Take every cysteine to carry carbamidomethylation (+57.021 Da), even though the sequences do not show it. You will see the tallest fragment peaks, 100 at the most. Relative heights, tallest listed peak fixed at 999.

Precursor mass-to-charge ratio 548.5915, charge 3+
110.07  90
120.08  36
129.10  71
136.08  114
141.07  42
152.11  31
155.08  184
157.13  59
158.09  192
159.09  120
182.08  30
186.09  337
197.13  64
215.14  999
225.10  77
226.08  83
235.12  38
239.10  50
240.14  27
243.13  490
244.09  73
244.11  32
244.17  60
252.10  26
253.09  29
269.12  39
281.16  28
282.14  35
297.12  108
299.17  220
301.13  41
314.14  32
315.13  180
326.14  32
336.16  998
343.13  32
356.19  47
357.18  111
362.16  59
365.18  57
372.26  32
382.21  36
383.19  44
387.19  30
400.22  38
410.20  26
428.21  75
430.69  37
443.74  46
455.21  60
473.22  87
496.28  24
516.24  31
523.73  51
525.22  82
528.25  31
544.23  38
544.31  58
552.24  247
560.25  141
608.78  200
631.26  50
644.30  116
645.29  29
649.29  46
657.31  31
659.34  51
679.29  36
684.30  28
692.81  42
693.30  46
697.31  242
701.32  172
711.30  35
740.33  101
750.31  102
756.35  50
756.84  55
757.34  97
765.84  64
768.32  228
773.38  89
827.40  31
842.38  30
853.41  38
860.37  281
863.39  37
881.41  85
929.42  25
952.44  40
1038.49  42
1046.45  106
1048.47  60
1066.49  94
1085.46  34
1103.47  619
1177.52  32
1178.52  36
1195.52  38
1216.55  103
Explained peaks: 182.08 -> y1 +Y; 239.10 -> y2 +G; 336.16 -> y3 +P; 473.22 -> y4 +H; 560.25 -> y5 +S; 697.31 -> y6 +H; 860.37 -> y7 +Y; 430.69 -> y7^2; 1046.45 -> y8 +W; 523.73 -> y8^2; 1103.47 -> y9 +G; 552.24 -> y9^2; 1216.55 -> y10 +I; 608.78 -> y10^2; 644.30 -> y11^2 +A; 701.32 -> y12^2 +N; 765.84 -> y13^2 +E; 243.13 -> b2 +LE; 357.18 -> b3 +N; 428.21 -> b4 +A; 455.21 -> y4-18; 679.29 -> y6-18; 1085.46 -> y9-18; 692.81 -> y12-17^2; 756.84 -> y13-18^2; 410.20 -> b4-18; 215.14 -> a2; 155.08 -> internal-PG; 158.09 -> internal-NA-28; 186.09 -> internal-NA; 225.10 -> internal-HS; 235.12 -> internal-HP; 297.12 -> internal-ENA-18; 299.17 -> internal-NAI; 301.13 -> internal-YH; 315.13 -> internal-ENA; 356.19 -> internal-NAIG; 362.16 -> internal-HSH; 525.22 -> internal-YHSH; 544.23 -> internal-GWYH; 110.07 -> immonium H; 136.08 -> immonium Y; 159.09 -> immonium W; 757.34 -> y13-18^2 M+1
Candidate: LENAIGWYHSHPGY
Confidence in the match: high
Theoretical neutral mass: 1642.7528 Da; Precursor mass error: -0.1 ppm; Backbone bonds with an ion: 13 of 13; Precursor neutral mass: 1642.753 Da; Order not fixed by the main ion series: none

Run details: Material from Homo sapiens was analysed. The method of fragmentation was HCD.